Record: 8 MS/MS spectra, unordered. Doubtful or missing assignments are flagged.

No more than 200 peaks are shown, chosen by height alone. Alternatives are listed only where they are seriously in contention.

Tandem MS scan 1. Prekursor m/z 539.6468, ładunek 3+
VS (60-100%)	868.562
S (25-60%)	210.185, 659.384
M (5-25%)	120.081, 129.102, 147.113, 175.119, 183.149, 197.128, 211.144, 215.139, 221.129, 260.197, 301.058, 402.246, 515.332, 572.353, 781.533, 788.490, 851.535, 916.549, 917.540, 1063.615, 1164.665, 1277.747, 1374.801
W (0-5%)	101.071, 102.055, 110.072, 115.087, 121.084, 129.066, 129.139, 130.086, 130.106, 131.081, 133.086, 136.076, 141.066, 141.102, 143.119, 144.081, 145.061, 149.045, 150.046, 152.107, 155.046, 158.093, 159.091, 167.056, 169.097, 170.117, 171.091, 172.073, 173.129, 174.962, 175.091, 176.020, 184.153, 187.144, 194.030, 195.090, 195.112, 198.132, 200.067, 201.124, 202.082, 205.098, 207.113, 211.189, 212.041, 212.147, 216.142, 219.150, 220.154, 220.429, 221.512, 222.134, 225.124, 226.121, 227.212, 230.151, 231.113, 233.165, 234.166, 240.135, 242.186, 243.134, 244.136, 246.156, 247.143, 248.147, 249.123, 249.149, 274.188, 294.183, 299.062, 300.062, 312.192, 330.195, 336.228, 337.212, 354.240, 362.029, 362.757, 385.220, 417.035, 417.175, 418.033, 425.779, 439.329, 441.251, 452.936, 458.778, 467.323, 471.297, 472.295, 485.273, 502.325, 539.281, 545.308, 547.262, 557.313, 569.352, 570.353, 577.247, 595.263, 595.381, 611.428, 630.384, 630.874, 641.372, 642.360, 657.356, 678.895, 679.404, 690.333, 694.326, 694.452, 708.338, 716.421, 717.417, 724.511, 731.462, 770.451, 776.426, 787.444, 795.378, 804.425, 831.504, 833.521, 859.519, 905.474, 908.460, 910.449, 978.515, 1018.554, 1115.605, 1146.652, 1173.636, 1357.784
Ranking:
#1 ELPLTFGAGTKLELK | low, 50%
#2 EIPLTFGAGTKLEIK | low, 50%
The I/L forms fit the peaks equally well.
Measured neutral mass: 1615.919 Da
Labelled peaks (first sequence):
102.055	a1+
120.081	Imm-F
121.084	Imm-F iso1
129.102	y1-H2O+
130.086	y1-NH3+
130.106	y1-H2O+ iso1
147.113	y1+
215.139	a2+
216.142	a2+ iso1
225.124	b2-H2O+
242.186	y2-H2O+
243.134	b2+
244.136	b2+ iso1
260.197	y2+
312.192	a3+
458.778	y9++
502.325	y4+
678.895	y13-H2O++
731.462	y6+
788.490	y7+
859.519	y8+
916.549	y9+
1063.615	y10+
1115.605	b11+
1146.652	y11-H2O+
1164.665	y11+
1277.747	y12+
1357.784	y13-NH3+
1374.801	y13+

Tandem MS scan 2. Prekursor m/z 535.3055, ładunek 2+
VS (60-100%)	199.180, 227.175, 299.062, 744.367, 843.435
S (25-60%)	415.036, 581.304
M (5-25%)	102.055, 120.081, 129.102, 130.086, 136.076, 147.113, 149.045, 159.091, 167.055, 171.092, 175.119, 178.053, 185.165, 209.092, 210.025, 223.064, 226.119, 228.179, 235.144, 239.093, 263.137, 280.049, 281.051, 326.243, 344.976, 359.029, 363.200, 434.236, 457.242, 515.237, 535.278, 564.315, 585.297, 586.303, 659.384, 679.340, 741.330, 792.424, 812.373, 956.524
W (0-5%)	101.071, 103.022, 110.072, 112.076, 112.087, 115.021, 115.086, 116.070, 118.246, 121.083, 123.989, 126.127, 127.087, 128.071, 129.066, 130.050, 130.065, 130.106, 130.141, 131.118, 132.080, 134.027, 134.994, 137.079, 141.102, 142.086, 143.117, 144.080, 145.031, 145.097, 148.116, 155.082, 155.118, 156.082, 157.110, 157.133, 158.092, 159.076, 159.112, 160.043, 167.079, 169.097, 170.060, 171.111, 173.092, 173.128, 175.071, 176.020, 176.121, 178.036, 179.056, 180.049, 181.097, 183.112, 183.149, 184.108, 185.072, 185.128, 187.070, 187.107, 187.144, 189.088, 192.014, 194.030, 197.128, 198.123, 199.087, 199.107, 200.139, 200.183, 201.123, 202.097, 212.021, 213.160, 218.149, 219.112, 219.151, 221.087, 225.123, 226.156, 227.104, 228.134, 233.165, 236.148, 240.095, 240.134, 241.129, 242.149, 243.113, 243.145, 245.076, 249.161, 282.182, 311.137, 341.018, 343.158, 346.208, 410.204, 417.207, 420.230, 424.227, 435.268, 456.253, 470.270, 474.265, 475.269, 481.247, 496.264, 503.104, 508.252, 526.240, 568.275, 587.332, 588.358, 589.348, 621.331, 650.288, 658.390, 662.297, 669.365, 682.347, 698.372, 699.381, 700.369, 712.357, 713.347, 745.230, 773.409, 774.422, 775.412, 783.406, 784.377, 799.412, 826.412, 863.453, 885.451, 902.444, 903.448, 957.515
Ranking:
#1 LLVYFASTR | very high, 99%
Calculated monoisotopic mass: 1068.5968 Da; Error: -0.3 ppm; Cleavages seen: 7 of 8; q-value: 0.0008; Source protein: Immunoglobulin kappa chain variable 8-24 (Igkv8-24, A0A140T8P5); Species: Mus musculus; Measured neutral mass: 1068.596 Da
Labelled peaks:
112.087	Imm-R-NH3
120.081	Imm-F
121.083	Imm-F iso1
136.076	Imm-Y
137.079	Imm-Y iso1
157.110	y1-H2O+
158.092	y1-NH3+
159.076	internal-AS
175.119	y1+
176.121	y1+ iso1
185.165	internal-LV-CO
189.088	internal-ST
199.180	a2+
200.183	a2+ iso1
213.160	internal-LV
219.112	internal-FA
227.175	b2+
228.179	b2+ iso1
235.144	internal-VY-CO
236.148	internal-VY-CO iso1
263.137	internal-VY
311.137	internal-YF
326.243	b3+
363.200	y3+
417.207	y4-NH3+
434.236	y4+
481.247	internal-VYFA
581.304	y5+
744.367	y6+
826.412	y7-NH3+
843.435	y7+
956.524	y8+

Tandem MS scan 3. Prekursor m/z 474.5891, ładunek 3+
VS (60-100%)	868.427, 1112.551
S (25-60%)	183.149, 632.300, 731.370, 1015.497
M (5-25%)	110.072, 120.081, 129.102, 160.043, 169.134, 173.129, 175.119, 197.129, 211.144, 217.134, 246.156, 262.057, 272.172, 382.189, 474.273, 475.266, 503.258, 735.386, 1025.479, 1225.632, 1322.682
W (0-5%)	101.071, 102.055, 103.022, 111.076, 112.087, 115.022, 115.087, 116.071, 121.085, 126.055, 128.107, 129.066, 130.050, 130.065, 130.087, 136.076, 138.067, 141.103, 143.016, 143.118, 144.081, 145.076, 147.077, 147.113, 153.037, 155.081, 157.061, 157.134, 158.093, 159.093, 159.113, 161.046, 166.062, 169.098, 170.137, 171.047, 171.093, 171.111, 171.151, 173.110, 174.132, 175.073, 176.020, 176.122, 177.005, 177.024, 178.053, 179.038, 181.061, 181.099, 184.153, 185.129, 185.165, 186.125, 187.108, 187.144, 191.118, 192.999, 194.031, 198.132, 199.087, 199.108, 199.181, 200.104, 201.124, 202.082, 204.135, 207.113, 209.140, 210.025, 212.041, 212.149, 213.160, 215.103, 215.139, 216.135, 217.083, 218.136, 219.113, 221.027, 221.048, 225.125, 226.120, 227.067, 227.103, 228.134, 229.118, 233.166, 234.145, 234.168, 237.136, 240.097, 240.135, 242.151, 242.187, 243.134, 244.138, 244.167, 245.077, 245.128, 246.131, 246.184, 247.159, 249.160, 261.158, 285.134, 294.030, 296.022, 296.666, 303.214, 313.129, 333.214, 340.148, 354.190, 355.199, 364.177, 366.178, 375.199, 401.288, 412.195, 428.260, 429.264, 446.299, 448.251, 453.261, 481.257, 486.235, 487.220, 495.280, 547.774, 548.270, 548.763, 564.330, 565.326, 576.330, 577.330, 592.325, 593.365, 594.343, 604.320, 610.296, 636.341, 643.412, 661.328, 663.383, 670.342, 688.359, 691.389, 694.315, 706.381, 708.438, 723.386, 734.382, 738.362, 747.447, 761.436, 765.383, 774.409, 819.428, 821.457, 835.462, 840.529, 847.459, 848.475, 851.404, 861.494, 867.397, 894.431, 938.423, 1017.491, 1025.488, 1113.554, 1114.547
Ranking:
#1 VPLPFHVEQEAR | very high, 99%
Calculated monoisotopic mass: 1420.7463 Da; Error: -0.6 ppm; Cleavages seen: 11 of 11; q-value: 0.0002; Source protein: thioredoxin-dependent peroxiredoxin (Prdx4, B1AZS9); Species: Mus musculus; Measured neutral mass: 1420.745 Da
Labelled peaks:
101.071	Imm-Q
102.055	Imm-E
110.072	Imm-H
111.076	Imm-H iso1
112.087	Imm-R-NH3
120.081	Imm-F
121.085	Imm-F iso1
158.093	y1-NH3+
169.134	a2+
170.137	a2+ iso1
175.119	y1+
176.122	y1+ iso1
183.149	internal-PL-CO
184.153	internal-PL-CO iso1
197.129	b2+
198.132	b2+ iso1
201.124	internal-VE-CO
209.140	internal-HV-CO
211.144	internal-PL
212.149	internal-PL iso1
217.134	internal-PF-CO
218.136	internal-PF-CO iso1
229.118	internal-VE
237.136	internal-HV
245.128	internal-PF
246.131	internal-PF iso1
246.156	y2+
247.159	y2+ iso1
285.134	internal-FH
366.178	internal-HVE
375.199	y3+
382.189	internal-PFH
481.257	internal-PFHV
486.235	y4-NH3+
503.258	y4+
547.774	y9-H2O++
548.270	y9-NH3++
592.325	internal-PLPFH
604.320	y10-H2O++
610.296	internal-PFHVE
632.300	y5+
691.389	b6+
731.370	y6+
738.362	internal-PFHVEQ
851.404	y7-NH3+
868.427	y7+
1015.497	y8+
1112.551	y9+
1113.554	y9+ iso1
1225.632	y10+
1322.682	y11+

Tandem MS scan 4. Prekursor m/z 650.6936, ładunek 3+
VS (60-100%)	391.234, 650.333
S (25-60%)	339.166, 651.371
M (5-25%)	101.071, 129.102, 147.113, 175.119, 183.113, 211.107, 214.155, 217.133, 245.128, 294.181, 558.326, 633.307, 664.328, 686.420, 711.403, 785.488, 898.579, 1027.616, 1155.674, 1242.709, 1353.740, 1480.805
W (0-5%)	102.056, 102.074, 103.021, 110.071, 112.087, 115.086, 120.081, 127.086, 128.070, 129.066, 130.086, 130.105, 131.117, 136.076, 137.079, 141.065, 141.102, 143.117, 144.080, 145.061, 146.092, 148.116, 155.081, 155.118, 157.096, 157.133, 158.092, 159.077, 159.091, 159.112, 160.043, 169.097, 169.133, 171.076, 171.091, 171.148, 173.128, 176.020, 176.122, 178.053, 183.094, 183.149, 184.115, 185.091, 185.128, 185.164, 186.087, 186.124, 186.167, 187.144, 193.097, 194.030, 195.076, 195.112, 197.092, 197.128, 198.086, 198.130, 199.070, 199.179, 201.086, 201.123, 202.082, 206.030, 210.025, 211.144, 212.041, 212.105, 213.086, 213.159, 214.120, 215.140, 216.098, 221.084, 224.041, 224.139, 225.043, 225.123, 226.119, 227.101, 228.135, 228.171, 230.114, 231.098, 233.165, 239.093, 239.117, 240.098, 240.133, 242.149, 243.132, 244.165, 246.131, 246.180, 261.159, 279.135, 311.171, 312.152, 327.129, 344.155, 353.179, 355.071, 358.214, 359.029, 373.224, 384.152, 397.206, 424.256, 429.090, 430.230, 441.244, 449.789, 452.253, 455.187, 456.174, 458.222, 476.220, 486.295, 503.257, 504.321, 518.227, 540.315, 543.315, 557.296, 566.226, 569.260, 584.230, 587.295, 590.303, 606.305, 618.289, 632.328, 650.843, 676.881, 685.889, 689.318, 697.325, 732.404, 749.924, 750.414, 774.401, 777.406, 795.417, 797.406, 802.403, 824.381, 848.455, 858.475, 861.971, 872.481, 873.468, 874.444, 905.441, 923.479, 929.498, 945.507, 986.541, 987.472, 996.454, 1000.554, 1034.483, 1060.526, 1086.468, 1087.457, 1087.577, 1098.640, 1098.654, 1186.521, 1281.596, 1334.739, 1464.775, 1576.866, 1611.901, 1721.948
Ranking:
#1 [-17.0265]-QVQLQQSGAELVKPGASVK | very high, 99%
Calculated monoisotopic mass: 1949.0582 Da; Error: +0.4 ppm; Cleavages seen: 14 of 18; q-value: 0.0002; Measured neutral mass: 1949.059 Da
Labelled peaks:
101.071	Imm-Q
102.056	Imm-E
102.074	Imm-Q iso1
129.102	y1-H2O+
130.086	y1-NH3+
130.105	y1-H2O+ iso1
147.113	y1+
148.116	y1+ iso1
183.113	a2+
184.115	a2+ iso1
193.097	b2-H2O+
198.086	internal-SGA-H2O
211.107	b2+
216.098	internal-SGA
226.119	internal-PGA
228.171	y2-H2O+
246.180	y2+
311.171	a3+
339.166	b3+
344.155	internal-QQS
424.256	a4+
449.789	y9++
452.253	b4+
540.315	y6-H2O+
558.326	y6+
676.881	y14-H2O++
685.889	y14++
686.420	y7+
749.924	y15++
785.488	y8+
861.971	y17-NH3++
898.579	y9+
905.441	b9-H2O+
1027.616	y10+
1034.483	b10-H2O+
1098.654	y11+
1155.674	y12+
1242.709	y13+
1353.740	y14-NH3+
1480.805	y15-H2O+
1611.901	y16+
1721.948	y17-H2O+

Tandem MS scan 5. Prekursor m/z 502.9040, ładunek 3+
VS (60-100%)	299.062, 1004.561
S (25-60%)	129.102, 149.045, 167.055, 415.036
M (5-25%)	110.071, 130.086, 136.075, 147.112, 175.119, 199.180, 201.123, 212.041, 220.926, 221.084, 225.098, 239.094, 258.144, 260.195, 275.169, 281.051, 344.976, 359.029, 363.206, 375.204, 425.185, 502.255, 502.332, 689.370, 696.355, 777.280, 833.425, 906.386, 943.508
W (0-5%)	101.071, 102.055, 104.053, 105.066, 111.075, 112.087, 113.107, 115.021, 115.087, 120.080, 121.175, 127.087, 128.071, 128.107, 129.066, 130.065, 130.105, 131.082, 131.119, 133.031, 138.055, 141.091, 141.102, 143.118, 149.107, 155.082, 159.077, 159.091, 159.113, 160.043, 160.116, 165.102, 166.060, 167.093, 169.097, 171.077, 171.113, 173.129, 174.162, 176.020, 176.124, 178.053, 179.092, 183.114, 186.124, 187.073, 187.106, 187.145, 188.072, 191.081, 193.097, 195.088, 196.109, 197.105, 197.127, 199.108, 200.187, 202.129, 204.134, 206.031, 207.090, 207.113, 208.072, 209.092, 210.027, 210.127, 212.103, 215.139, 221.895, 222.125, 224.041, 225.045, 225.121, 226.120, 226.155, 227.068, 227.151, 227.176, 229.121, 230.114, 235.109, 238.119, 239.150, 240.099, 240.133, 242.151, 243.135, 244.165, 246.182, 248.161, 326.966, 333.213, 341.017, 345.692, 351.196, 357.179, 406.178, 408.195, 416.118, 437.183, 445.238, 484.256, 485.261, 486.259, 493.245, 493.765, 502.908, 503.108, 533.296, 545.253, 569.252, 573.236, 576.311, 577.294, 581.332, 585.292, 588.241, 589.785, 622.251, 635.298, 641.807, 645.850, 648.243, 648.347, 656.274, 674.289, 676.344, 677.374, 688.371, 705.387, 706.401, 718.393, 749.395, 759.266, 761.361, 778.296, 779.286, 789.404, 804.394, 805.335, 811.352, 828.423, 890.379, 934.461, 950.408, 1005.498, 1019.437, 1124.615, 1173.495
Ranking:
#1 SHNYATHYAESVK | very high, 99%
Calculated monoisotopic mass: 1505.6899 Da; Error: +0.2 ppm; Cleavages seen: 9 of 12; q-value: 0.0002; Measured neutral mass: 1505.690 Da
Labelled peaks:
102.055	Imm-E
110.071	Imm-H
111.075	Imm-H iso1
129.102	y1-H2O+
130.086	y1-NH3+
130.105	y1-H2O+ iso1
136.075	Imm-Y
147.112	y1+
197.105	a2+
207.090	b2-H2O+
225.098	b2+
246.182	y2+
258.144	y5-H2O++
333.213	y3+
406.178	b7++
502.908	precursor+++
533.296	y5+
573.236	b5+
641.807	y11++
656.274	b6-H2O+
674.289	b6+
696.355	y6+
811.352	b7+
934.461	y8+
1005.498	y9+

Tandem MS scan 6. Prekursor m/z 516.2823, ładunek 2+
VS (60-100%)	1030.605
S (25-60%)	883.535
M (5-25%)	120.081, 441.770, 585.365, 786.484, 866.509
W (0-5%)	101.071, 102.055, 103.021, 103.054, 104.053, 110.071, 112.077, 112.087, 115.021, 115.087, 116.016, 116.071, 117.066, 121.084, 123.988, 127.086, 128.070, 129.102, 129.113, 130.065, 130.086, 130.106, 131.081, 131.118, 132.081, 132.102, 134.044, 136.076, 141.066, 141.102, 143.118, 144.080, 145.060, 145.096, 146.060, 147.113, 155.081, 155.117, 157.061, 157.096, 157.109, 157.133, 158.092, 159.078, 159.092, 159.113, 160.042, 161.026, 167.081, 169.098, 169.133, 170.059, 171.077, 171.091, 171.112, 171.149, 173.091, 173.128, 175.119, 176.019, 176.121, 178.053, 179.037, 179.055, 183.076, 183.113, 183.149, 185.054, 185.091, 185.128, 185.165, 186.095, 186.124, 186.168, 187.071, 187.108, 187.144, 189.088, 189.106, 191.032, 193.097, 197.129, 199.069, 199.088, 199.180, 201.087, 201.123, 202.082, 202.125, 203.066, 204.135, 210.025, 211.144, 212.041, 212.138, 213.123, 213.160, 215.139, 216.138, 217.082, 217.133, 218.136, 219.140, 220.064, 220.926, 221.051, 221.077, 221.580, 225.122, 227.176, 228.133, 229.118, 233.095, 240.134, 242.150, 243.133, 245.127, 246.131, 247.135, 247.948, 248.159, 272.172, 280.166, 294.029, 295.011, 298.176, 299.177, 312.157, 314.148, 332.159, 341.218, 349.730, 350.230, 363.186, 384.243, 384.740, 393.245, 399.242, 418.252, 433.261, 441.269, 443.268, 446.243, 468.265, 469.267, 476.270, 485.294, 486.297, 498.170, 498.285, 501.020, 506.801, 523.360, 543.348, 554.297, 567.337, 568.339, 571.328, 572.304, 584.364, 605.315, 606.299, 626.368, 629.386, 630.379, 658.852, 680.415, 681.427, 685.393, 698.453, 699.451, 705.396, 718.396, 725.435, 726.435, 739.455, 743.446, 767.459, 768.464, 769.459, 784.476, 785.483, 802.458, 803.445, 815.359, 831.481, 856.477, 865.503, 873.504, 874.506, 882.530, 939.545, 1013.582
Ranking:
#1 EAILELDTK | high, 90%
Calculated monoisotopic mass: 1030.5546 Da; Error: -4.4 ppm; Cleavages seen: 7 of 8; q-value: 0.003; Source protein: Tetratricopeptide repeat protein 21B (Ttc21b, Q0HA38); Species: Mus musculus; Measured neutral mass: 1030.550 Da
Labelled peaks:
102.055	a1+
129.102	y1-H2O+
130.086	y1-NH3+
147.113	y1+
173.091	a2+
183.076	b2-H2O+
201.087	b2+
248.159	y2+
363.186	y3+
476.270	y4+
605.315	y5+
718.396	y6+
831.481	y7+

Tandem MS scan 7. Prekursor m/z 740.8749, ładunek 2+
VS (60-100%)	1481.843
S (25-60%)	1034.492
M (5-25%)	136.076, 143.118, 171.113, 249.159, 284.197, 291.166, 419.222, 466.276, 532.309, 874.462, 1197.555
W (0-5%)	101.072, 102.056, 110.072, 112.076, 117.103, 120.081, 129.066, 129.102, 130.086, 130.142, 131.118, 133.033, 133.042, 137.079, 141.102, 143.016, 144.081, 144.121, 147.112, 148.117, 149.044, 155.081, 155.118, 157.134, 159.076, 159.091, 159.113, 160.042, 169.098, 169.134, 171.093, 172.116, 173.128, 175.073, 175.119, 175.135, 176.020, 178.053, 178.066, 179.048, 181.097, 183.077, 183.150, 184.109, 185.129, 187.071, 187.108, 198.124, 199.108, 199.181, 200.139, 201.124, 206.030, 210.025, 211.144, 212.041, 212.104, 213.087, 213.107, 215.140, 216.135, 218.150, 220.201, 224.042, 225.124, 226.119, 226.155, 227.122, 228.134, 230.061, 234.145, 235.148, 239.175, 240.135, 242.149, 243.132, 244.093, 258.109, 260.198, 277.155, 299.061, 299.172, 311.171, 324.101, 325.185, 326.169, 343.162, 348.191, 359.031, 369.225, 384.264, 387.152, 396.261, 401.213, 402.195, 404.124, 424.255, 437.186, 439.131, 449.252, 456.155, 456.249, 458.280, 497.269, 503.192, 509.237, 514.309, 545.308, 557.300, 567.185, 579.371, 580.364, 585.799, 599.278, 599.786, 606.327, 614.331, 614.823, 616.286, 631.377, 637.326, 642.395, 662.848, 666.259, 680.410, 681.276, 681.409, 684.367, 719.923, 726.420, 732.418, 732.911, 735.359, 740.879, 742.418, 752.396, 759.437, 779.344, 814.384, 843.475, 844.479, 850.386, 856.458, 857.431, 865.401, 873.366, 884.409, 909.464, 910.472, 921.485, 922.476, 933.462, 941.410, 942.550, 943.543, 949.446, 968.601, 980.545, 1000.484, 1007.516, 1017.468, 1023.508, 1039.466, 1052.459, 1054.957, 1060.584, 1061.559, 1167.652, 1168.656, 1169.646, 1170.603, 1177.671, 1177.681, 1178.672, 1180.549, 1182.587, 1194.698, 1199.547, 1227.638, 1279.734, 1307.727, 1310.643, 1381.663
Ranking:
#1 VALYC[+57.0215]DQVLQGSK | very high, 99%
Calculated monoisotopic mass: 1479.7392 Da; Error: -2.6 ppm; Cleavages seen: 11 of 12; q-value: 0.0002; Source protein: Testicular spindle-associated protein SHCBP1L (Shcbp1l, Q3TTP0); Species: Mus musculus; Measured neutral mass: 1479.735 Da
Labelled peaks:
101.072	Imm-Q
129.102	y1-H2O+
130.086	y1-NH3+
133.042	Imm-C(cam)
136.076	Imm-Y
137.079	Imm-Y iso1
143.118	a2+
144.121	a2+ iso1
147.112	y1+
148.117	y1+ iso1
157.134	internal-AL-CO
171.113	b2+
172.116	b2+ iso1
185.129	internal-AL
200.139	internal-QV-CO
216.135	y2-H2O+
228.134	internal-QV
234.145	y2+
235.148	y2+ iso1
242.149	internal-LQ
244.093	internal-DQ
249.159	internal-LY-CO
277.155	internal-LY
284.197	b3+
291.166	y3+
299.172	internal-LQG
324.101	internal-YC[+57.0215]
343.162	internal-DQV
348.191	internal-ALY
401.213	y4-H2O+
402.195	y4-NH3+
404.124	internal-C[+57.0215]DQ
419.222	y4+
437.186	internal-LYC[+57.0215]
439.131	internal-YC[+57.0215]D
503.192	internal-C[+57.0215]DQV
509.237	y9-NH3++
532.309	y5+
567.185	internal-YC[+57.0215]DQ
599.278	y10++
631.377	y6+
740.879	precursor++
759.437	y7+
856.458	y8-H2O+
857.431	y8-NH3+
874.462	y8+
949.446	b8+
1017.468	y9-NH3+
1034.492	y9+
1197.555	y10+
1310.643	y11+

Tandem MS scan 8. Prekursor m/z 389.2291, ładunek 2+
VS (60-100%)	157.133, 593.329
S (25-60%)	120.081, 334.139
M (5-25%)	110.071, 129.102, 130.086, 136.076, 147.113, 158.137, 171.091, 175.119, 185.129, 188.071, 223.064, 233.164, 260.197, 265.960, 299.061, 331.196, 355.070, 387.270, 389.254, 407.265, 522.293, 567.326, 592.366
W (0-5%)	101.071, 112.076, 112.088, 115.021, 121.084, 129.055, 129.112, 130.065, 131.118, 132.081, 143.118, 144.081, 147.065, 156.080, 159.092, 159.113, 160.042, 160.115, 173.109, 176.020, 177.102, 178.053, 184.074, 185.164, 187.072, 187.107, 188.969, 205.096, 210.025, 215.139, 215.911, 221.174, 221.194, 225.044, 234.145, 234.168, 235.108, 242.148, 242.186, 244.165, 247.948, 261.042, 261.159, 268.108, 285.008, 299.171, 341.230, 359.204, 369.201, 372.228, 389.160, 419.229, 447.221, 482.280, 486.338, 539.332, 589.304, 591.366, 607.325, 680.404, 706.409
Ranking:
#1 AIADFLK | very high, 99%
Calculated monoisotopic mass: 776.4432 Da; Error: +0.5 ppm; Cleavages seen: 6 of 6; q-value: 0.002; Source protein: Nephrocystin-1 (Nphp1, Q9QY53); Species: Mus musculus; Measured neutral mass: 776.444 Da
Labelled peaks:
120.081	Imm-F
121.084	Imm-F iso1
129.102	y1-H2O+
130.086	y1-NH3+
147.113	y1+
157.133	a2+
158.137	a2+ iso1
185.129	b2+
187.072	internal-AD
233.164	internal-FL-CO
234.168	internal-FL-CO iso1
242.186	y2-H2O+
260.197	y2+
261.159	internal-FL
334.139	internal-ADF
389.254	y3-H2O+
407.265	y3+
447.221	internal-IADF
522.293	y4+
593.329	y5+
706.409	y6+

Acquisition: This one is from Mus musculus. Proteolysis: trypsin. Fragments with a clear isotope pattern were recalculated as singly charged ions.